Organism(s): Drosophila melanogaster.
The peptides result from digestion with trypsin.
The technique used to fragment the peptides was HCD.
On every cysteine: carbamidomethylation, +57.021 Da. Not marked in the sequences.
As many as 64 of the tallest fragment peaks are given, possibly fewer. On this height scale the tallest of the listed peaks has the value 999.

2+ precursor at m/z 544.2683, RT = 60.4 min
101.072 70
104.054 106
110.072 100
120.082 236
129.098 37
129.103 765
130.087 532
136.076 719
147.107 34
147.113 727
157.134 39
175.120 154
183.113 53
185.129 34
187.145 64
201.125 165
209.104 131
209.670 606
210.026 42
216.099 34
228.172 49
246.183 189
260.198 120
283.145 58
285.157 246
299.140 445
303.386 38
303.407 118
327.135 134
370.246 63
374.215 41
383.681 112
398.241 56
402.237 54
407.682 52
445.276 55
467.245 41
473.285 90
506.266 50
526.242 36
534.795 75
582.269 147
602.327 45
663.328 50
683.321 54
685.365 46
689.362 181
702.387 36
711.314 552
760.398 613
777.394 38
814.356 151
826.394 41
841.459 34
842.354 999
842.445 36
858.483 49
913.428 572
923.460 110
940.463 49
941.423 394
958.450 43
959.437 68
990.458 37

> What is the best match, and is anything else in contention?
FYRDEMVK - almost certain, 99%

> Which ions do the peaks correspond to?
104.05 = imm(M), 120.08 = imm(F), 129.10 = y1-H2O, 130.09 = y1-NH3, 136.08 = imm(Y), 147.11 = y1, 228.17 = y2-H2O, 246.18 = y2, 283.15 = a2, 467.25 = b3, 506.27 = y4, 582.27 = b4, 683.32 = a5, 711.31 = b5, 777.39 = y6, 814.36 = a6, 842.35 = b6, 913.43 = a7, 940.46 = y7, 941.42 = b7

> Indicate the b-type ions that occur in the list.
b3, b4, b5, b6 and b7.

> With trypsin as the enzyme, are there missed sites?
The number of missed sites is 1: after R3.